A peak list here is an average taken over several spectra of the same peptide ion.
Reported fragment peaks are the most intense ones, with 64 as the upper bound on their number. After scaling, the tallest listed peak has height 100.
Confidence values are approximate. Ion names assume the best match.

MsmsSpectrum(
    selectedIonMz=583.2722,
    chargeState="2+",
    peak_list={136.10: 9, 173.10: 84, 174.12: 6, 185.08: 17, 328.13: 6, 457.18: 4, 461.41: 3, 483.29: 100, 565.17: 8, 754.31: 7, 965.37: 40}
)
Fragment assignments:
y(8)^2 483.29
a(2) 173.10
y(8) 965.37
b(7)-17 754.31
Possible identities: {"SLPDDNEFTK": 0.60}

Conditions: The sample derives from Zea mays. Which fragmentation method? HCD. MS2 resolution: low (0.5 m/z tolerance).